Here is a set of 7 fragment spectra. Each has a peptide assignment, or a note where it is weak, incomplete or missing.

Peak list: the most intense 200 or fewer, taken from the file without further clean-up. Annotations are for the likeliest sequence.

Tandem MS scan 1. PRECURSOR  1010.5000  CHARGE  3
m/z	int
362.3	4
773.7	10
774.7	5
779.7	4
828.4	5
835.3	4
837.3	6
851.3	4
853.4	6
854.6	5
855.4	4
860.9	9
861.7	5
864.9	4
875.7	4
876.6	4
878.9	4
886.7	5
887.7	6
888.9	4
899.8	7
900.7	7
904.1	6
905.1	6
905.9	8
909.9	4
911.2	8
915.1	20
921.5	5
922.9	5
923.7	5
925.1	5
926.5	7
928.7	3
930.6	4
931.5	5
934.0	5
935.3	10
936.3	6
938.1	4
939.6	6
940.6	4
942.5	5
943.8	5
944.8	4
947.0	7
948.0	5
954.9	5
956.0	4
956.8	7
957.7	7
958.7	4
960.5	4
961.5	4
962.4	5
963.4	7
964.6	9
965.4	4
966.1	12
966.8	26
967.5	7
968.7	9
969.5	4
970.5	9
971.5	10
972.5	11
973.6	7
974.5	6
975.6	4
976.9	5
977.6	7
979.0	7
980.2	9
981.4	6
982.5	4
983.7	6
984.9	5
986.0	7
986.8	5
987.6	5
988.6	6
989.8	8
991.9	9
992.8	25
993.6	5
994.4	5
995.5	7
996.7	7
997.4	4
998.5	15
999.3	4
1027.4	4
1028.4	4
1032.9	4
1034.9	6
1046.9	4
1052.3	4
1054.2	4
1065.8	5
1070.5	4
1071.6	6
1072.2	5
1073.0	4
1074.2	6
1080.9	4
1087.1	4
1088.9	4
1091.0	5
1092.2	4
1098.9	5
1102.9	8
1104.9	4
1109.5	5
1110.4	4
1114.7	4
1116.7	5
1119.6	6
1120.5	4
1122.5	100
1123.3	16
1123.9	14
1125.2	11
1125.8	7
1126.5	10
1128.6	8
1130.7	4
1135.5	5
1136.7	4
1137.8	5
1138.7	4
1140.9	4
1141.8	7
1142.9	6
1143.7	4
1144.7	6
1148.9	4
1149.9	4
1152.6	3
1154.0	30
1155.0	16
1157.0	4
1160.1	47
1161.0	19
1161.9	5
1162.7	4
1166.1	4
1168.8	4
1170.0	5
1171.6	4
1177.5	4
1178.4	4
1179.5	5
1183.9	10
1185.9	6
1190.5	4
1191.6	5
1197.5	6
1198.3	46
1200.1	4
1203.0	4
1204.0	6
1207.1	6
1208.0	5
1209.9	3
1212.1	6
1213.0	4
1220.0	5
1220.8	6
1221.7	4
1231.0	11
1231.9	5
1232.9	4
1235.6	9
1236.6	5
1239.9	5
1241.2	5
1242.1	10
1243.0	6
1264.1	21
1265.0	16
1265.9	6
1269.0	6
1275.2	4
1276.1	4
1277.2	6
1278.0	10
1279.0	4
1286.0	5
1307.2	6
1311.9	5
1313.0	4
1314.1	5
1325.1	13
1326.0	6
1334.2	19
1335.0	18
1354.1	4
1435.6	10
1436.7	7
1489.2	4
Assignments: 773.7 y7+, 886.7 y8+, 1102.9 y10+, 1160.1 y11+, 1231.0 y12+, 1122.5 y20++, 935.3 b16++, 1325.1 b24-H2O++, 774.7 y7+ isotope, 1161.0 y11+ isotope, 1231.9 y12+ isotope
Best hit: VKETPTESTYQQFEEAGTDLGQLLSQK at M+2
Confidence in the match: less likely, 30%
Could also be: VKETPTESTYQQ[Deamidated]FEEAGTDLGQLLSQK at M+1 - less likely, 10%; anything else - about even, 60%
The 1 Da shift has two readings: isotope or deamidation.

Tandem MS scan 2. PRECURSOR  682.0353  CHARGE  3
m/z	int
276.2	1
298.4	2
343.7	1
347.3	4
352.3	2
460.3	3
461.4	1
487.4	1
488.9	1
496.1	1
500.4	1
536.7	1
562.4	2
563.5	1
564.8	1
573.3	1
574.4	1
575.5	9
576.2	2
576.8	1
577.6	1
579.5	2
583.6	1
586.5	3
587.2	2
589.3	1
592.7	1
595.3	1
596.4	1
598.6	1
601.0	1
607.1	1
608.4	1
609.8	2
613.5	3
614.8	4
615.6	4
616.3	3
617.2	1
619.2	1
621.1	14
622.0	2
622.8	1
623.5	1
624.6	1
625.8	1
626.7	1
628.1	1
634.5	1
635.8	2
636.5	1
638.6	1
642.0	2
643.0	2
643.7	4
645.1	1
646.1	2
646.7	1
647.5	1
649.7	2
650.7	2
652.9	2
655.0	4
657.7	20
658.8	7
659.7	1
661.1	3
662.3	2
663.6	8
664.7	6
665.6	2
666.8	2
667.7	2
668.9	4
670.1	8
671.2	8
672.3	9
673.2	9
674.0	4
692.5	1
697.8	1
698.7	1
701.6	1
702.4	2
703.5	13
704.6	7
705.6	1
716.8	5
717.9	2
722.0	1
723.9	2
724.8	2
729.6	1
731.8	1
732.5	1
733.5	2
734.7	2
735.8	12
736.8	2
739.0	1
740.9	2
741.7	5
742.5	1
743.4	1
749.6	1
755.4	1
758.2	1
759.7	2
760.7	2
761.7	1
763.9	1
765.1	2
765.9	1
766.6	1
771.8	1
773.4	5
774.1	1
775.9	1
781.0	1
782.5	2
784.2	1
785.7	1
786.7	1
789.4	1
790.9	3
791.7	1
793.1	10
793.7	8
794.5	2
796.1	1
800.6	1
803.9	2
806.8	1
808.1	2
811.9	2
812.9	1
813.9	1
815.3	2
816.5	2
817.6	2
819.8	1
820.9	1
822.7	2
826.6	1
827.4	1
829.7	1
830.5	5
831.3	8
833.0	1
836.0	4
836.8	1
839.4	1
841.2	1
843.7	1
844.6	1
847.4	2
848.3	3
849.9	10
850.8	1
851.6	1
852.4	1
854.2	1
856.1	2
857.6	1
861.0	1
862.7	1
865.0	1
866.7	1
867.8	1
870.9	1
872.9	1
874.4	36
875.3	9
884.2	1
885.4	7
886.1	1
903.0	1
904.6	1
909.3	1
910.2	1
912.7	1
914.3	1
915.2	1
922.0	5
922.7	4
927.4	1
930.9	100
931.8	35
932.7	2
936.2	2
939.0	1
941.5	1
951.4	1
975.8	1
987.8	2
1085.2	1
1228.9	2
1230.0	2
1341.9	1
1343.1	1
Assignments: 347.3 y3+, 460.3 y4+, 575.5 y5+, 703.5 y6+, 586.5 y9++, 643.0 y10++, 830.5 y13++, 874.4 y14++, 930.9 y15++, 621.1 y15+++, 613.5 b6+, 735.8 b12++, 793.1 b13++, 849.9 b14++, 461.4 y4+ isotope, 704.6 y6+ isotope
Best hit: AIISDLFLHW[Dioxidation]IQDIATR
Confidence in the match: highly likely, 85%
Could also be: anything else - less likely, 15%

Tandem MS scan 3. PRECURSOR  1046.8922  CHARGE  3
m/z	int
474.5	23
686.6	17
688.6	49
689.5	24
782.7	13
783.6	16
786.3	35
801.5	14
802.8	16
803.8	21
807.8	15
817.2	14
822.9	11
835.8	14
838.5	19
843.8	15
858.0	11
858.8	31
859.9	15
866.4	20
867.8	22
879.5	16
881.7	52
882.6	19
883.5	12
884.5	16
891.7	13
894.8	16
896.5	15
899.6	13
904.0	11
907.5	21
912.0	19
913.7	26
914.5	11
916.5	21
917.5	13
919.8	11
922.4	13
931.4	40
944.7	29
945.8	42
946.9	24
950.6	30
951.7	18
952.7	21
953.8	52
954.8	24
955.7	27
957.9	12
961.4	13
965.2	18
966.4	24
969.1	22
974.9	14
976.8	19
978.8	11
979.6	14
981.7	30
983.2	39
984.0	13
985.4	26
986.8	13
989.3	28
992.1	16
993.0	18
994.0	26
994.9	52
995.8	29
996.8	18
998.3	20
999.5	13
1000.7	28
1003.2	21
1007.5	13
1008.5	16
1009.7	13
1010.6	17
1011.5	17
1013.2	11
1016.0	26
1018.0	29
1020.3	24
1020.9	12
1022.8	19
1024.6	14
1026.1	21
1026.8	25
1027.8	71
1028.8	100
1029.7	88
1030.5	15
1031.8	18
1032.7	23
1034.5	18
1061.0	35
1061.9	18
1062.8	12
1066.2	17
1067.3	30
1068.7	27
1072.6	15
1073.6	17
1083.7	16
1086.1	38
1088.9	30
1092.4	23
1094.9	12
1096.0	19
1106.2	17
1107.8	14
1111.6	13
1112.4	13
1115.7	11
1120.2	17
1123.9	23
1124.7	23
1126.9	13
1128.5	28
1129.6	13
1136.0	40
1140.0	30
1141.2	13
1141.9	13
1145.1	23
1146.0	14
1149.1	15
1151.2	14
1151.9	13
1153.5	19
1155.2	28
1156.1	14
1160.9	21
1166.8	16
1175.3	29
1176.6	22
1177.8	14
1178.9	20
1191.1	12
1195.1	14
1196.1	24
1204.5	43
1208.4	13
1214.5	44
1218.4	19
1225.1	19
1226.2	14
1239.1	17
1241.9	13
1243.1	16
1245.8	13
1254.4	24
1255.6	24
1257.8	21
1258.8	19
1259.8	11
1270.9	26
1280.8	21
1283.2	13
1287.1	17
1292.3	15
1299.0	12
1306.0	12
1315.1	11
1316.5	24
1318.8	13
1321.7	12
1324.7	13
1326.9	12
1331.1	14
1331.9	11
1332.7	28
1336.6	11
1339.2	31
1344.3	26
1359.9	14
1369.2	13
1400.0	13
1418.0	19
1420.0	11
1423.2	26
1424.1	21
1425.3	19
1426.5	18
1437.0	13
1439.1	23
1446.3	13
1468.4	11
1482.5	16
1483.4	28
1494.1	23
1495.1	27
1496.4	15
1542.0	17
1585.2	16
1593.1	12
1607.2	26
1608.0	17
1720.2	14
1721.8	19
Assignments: 474.5 y4+, 688.6 y6+, 858.8 y8+, 945.8 y9+, 1061.0 y10+, 1418.0 y13+, 782.7 b7+, 881.7 b8+, 994.9 b9+, 1123.9 b10+, 1423.2 b13+, 1494.1 b14+, 1607.2 b15+, 1720.2 b16+, 1283.2 b24++, 1332.7 b25++, 689.5 y6+ isotope, 859.9 y8+ isotope, 882.6 b8+ isotope, 946.9 y9+ isotope, 995.8 b9+ isotope, 1061.9 y10+ isotope, 1424.1 b13+ isotope, 1495.1 b14+ isotope, 1608.0 b15+ isotope
Best hit: NEILQLAVLEADLALLDEIDSGLDVDALR at M+2
Confidence in the match: highly likely, 90%

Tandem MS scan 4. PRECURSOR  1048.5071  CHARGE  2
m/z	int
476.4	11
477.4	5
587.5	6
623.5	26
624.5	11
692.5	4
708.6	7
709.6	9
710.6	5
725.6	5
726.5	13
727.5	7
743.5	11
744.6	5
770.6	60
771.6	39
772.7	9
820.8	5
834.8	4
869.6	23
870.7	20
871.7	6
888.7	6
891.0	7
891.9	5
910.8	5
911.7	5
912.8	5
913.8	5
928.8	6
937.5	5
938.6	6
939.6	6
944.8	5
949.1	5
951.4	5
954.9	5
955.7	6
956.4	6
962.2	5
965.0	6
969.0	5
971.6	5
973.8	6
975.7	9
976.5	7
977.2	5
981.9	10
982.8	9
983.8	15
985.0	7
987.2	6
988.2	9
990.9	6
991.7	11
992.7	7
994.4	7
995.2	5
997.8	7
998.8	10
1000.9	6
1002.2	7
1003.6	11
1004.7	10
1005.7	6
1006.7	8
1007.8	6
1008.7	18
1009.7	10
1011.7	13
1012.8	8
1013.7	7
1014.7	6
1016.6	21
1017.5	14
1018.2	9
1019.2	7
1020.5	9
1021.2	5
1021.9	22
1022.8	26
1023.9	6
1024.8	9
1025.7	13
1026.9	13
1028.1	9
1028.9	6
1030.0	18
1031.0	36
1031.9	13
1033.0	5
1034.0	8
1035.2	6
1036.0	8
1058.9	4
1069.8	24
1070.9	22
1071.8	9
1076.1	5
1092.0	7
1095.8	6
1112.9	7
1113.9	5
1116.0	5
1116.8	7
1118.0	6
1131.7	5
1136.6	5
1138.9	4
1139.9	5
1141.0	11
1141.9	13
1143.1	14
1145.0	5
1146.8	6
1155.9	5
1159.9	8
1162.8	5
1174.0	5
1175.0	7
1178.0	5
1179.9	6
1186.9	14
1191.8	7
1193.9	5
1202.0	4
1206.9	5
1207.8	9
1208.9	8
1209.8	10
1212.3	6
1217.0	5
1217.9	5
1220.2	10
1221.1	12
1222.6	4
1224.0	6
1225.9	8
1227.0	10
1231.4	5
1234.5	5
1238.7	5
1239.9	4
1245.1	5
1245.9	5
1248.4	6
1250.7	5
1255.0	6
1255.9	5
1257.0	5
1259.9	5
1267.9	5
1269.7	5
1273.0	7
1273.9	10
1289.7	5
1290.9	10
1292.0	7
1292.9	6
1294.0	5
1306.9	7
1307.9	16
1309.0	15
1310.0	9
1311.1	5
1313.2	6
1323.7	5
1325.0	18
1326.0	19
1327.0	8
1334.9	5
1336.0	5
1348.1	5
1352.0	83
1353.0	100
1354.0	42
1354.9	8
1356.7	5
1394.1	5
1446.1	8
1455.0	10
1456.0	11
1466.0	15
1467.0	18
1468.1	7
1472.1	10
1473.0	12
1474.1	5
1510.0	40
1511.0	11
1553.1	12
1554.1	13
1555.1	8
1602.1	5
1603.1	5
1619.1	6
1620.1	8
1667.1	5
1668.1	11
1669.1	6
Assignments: 476.4 y3+, 623.5 y4+, 770.6 y5+, 869.6 y6+, 1069.8 y8+, 1352.0 y11+, 1466.0 y12+, 1553.1 y13+, 743.5 b7+, 1025.7 b10+, 1225.9 b12+, 1325.0 b13+, 1472.1 b14+, 1334.9 y11-NH3+, 725.6 b7-H2O+, 726.5 b7-NH3+, 1008.7 b10-NH3+, 1207.8 b12-H2O+, 1306.9 b13-H2O+, 1307.9 b13-NH3+, 1455.0 b14-NH3+, 477.4 y3+ isotope, 624.5 y4+ isotope, 727.5 b7-NH3+ isotope, 744.6 b7+ isotope, 1009.7 b10-NH3+ isotope, 1309.0 b13-NH3+ isotope, 1456.0 b14-NH3+ isotope, 1554.1 y13+ isotope
Best hit: ANELNSNPNASLVFFWDR at M+2
Confidence in the match: about even, 55%
Could also be: ANELNSNPN[Deamidated]ASLVFFWDR at M+1 - less likely, 15%; ANELNSN[Deamidated]PNASLVFFWDR at M+1 - less likely, 15%; ANELN[Deamidated]SNPNASLVFFWDR at M+1 - less likely, 10%
The 1 Da shift has two readings: isotope or deamidation.

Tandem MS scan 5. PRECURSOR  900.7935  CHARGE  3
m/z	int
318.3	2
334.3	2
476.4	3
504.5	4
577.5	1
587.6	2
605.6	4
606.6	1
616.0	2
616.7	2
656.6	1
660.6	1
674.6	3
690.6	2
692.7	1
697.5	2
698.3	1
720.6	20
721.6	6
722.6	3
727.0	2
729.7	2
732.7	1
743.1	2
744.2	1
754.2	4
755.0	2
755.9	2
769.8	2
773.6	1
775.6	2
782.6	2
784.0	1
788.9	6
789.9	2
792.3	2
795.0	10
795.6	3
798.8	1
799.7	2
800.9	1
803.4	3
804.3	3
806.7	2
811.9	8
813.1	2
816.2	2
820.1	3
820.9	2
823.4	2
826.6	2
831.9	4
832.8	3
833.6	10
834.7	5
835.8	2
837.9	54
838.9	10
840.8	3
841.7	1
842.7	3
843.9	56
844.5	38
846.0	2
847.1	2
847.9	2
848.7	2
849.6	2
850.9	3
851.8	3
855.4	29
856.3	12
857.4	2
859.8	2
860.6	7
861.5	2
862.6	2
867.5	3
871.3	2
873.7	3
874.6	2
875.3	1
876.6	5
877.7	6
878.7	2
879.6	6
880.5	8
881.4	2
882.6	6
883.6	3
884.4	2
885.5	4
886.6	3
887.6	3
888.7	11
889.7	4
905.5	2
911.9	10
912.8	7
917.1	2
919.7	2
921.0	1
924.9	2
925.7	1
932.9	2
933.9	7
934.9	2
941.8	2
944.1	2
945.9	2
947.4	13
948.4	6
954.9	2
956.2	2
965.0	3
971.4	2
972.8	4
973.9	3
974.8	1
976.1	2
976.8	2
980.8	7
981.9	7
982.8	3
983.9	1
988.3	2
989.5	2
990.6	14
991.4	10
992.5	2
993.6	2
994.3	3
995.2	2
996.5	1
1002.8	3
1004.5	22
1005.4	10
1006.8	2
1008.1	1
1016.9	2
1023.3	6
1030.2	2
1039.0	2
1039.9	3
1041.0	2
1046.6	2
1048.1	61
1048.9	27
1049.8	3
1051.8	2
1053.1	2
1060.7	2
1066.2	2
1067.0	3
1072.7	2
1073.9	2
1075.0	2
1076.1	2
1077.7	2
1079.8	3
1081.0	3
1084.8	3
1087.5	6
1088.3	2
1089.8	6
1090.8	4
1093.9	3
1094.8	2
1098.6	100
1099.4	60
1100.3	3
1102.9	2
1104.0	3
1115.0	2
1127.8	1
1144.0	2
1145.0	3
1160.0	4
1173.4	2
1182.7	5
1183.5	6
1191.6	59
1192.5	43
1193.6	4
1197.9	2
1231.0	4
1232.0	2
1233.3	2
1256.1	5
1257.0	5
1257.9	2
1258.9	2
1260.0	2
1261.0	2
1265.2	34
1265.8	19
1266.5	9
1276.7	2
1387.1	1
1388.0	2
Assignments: 720.6 y6+, 833.6 y7+, 855.4 y14++, 911.9 y15++, 947.4 y16++, 1004.5 y17++, 1048.1 y18++, 1098.6 y19++, 1191.6 y20++, 1265.2 y21++, 843.9 y21+++, 504.5 b4+, 990.6 b17++, 795.0 b14-H2O++ or y20+++, 721.6 y6+ isotope, 834.7 y7+ isotope
Best hit: AVFWTSN[Deamidated]AISDIYHLFLPELM[Oxidation]SK at M+1
Confidence in the match: highly likely, 90%

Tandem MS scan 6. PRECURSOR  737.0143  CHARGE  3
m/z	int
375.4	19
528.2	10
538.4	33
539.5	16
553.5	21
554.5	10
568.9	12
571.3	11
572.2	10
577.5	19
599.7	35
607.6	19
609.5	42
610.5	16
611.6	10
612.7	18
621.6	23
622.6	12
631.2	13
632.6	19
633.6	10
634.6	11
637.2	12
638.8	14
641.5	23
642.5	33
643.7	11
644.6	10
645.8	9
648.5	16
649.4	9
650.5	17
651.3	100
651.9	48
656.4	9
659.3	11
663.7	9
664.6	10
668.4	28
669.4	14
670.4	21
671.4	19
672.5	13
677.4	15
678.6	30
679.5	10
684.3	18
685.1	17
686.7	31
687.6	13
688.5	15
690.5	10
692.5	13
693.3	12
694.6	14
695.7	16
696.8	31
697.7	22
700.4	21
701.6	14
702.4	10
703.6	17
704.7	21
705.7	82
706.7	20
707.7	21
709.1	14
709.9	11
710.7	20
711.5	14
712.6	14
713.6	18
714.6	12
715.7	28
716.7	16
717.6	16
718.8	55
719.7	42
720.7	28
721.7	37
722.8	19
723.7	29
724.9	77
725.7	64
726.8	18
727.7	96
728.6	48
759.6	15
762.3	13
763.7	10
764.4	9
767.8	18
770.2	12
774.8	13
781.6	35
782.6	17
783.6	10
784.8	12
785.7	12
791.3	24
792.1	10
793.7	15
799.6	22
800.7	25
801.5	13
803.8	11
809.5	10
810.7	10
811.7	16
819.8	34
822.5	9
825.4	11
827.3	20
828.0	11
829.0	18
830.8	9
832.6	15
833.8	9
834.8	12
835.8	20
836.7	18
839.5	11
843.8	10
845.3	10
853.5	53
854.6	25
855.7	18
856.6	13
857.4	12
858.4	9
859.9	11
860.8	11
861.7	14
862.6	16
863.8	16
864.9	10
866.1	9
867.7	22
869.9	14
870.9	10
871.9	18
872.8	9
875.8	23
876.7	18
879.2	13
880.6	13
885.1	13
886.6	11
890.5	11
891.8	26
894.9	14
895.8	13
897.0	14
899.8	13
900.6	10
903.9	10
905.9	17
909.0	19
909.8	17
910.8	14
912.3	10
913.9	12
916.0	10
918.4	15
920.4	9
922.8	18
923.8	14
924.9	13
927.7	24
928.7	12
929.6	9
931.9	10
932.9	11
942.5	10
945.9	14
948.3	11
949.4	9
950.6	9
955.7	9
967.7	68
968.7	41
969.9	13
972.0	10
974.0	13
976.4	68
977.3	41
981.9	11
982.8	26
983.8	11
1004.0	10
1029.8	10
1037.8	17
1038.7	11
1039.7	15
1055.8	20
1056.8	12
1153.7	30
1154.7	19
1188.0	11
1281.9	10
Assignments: 375.4 y3+, 538.4 y4+, 609.5 y5+, 853.5 y7+, 967.7 y8+, 1153.7 y9+, 641.5 y10++, 705.7 y11++, 819.8 y13++, 976.4 y16++, 799.6 b7+, 927.7 b8+, 1055.8 b9+, 621.6 b10++, 800.7 b13++, 781.6 b7-H2O+, 539.5 y4+ isotope, 610.5 y5+ isotope, 782.6 b7-H2O+ isotope, 854.6 y7+ isotope, 928.7 b8+ isotope, 968.7 y8+ isotope, 1056.8 b9+ isotope, 1154.7 y9+ isotope
Best hit: EKEALDIQQWNDEAYEAR at M+1
Confidence in the match: highly likely, 95%

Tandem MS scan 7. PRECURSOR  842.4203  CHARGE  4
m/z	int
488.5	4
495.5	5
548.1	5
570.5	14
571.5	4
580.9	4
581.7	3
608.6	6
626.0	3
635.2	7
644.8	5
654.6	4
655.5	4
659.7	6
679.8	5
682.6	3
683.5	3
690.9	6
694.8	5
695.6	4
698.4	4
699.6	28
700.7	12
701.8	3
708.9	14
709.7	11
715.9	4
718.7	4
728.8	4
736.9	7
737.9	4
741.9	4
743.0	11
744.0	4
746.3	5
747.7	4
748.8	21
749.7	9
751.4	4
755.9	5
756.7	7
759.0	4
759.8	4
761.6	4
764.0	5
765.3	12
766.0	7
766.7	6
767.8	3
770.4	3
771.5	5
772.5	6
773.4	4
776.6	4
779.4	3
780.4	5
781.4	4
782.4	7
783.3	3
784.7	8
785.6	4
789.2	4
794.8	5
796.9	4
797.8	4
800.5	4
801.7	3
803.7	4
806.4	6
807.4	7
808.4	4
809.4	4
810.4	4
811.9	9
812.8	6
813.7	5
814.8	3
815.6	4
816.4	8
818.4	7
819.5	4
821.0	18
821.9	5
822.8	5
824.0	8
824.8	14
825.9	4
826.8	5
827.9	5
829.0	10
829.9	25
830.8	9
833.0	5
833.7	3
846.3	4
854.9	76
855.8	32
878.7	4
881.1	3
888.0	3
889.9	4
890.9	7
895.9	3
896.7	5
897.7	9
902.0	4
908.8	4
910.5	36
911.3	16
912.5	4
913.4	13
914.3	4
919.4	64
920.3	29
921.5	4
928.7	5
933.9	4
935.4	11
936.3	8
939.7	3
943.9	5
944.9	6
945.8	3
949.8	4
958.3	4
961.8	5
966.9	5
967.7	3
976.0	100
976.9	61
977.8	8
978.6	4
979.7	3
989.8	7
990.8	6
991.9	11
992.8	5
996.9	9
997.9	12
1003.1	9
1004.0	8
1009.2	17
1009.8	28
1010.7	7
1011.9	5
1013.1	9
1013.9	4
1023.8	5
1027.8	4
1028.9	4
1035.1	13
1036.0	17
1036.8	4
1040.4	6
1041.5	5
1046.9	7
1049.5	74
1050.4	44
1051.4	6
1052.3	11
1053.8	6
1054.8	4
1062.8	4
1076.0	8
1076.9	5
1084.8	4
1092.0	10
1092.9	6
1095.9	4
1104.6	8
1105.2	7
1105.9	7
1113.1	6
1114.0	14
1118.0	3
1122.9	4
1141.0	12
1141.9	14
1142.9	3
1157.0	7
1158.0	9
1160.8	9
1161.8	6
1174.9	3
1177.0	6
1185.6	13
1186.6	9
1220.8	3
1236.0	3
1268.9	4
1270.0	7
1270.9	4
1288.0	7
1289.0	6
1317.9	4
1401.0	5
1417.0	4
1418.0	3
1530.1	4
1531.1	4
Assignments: 748.8 y13++, 854.9 y15++, 570.5 y15+++, 919.4 y16++, 976.0 y17++, 1049.5 y18++, 1114.0 y19++, 743.0 y19+++, 1185.6 y21++, 1009.2 y28+++, 765.3 b15++, 935.4 b18++, 910.5 y16-H2O++
Best hit: VLKPLGADTTGSQFLEPDGMFPN[Deamidated]HIPNPEDK at M+1
Confidence in the match: more likely than not, 70%
Could also be: VLKPLGADTTGSQFLEPDGMFPNHIPN[Deamidated]PEDK at M+1 - less likely, 20%

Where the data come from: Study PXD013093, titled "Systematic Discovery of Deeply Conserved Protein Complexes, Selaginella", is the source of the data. The material is from Selaginella moellendorffii. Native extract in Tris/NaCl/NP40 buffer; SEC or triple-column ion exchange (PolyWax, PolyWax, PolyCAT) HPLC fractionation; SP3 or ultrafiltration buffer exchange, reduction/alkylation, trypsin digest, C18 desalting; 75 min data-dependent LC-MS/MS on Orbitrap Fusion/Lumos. The protease used was trypsin. Instrument used: Orbitrap Fusion Lumos. The fragment scans are low resolution (about ±0.5 m/z).